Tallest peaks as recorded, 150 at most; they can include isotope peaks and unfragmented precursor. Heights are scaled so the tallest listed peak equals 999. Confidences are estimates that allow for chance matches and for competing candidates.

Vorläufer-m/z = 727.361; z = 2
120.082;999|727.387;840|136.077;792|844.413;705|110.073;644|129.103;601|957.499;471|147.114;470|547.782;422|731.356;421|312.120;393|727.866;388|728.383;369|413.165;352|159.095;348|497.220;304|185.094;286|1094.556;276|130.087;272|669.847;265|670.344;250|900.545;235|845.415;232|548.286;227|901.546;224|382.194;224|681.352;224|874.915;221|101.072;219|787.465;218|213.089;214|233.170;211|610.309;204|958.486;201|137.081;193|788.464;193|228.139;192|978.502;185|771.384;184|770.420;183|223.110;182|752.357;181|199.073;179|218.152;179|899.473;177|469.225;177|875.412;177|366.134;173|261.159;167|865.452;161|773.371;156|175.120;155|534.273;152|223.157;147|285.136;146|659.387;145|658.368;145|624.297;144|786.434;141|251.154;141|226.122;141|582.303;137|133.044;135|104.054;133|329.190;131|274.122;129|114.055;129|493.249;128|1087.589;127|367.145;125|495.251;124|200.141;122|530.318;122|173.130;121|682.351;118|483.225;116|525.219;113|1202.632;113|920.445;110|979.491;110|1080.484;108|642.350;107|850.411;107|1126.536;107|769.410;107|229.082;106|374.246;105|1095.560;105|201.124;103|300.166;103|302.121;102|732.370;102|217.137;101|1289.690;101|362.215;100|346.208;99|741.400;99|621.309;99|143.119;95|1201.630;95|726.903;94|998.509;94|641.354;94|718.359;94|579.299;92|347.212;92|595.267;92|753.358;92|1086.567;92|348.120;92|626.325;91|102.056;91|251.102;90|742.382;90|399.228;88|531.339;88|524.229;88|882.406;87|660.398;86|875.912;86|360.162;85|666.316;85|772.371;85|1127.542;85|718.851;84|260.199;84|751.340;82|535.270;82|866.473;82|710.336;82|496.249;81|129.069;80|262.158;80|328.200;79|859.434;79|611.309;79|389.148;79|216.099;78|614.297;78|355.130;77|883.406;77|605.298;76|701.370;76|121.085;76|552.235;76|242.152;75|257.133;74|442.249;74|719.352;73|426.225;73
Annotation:
m/z 110.073: immonium H
m/z 120.082: immonium F
m/z 121.085: immonium F isotope
m/z 129.103: y1-H2O
m/z 130.087: y1-NH3
m/z 133.044: immonium C(cam)
m/z 136.077: immonium Y
m/z 137.081: immonium Y isotope
m/z 147.114: y1
m/z 185.094: a2
m/z 213.089: b2
m/z 260.199: y2
m/z 360.162: b3
m/z 374.246: y3
m/z 382.194: PFH internal
m/z 469.225: a4
m/z 497.220: b4
m/z 534.273: y4
m/z 547.782: y8++
m/z 548.286: y8++ isotope
m/z 610.309: b5
m/z 611.309: b5 isotope
m/z 621.309: y9++
m/z 669.847: y10++
m/z 670.344: y10++ isotope
m/z 681.352: y5
m/z 682.351: y5 isotope
m/z 718.359: precursor-H2O++
m/z 718.851: precursor-NH3++
m/z 719.352: precursor-NH3++ isotope
m/z 773.371: b6
m/z 844.413: y6
m/z 845.415: y6 isotope
m/z 920.445: b7
m/z 957.499: y7
m/z 1080.484: b8
m/z 1094.556: y8
m/z 1095.560: y8 isotope
Possible sequences:
1) DPFHIYFC(cam)NLK - secure, 99%
PTMs: carbamidomethylation on C8 | Chemical formula: C69H96N16O17S | Monoisotopic mass: 1452.6860 Da | Explained intensity: 39% | Cleavages seen: 10 of 10 | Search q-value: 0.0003 | Protein match: tRNA methyltransferase 10 homolog C (TRMT10C, Q7L0Y3) | Location: 239-249 | Species: Homo sapiens | Measured neutral mass: 1452.707 Da | Peptide ends: one end was not made by the enzyme

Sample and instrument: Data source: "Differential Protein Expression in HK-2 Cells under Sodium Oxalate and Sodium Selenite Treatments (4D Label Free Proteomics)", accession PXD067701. The sample was taken from Homo sapiens. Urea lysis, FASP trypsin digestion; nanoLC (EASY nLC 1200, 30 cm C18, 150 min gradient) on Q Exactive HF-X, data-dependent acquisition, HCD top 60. The sample: strain: HK-2; material: cells; treatment: sodium oxalate. The peptides result from digestion with trypsin. Ions fragmented via HCD.